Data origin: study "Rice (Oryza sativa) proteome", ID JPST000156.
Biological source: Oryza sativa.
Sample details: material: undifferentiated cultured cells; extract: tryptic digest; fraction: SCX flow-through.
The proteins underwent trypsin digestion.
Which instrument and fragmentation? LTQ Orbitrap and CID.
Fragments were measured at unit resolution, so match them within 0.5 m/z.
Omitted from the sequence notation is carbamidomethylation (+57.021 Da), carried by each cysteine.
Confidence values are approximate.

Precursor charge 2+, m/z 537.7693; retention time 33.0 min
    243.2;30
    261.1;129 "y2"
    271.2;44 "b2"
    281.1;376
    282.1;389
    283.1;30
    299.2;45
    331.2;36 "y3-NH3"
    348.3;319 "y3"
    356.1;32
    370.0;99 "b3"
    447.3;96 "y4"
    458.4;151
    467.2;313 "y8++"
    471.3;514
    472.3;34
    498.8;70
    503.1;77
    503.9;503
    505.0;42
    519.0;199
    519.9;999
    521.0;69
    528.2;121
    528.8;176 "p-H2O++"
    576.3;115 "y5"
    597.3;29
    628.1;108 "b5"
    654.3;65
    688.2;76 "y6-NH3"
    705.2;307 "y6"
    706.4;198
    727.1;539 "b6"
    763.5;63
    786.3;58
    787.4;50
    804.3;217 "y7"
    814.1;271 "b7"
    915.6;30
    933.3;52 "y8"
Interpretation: [Acetyl]-VEVEEVSNK (99%)
Modifications: acetylation on the N-terminus | Molecular formula: C45H75N11O19 | Theoretical neutral mass: 1073.5241 Da | Bonds covered: 7 of 8 | Residues whose order the peaks leave open: N8-K9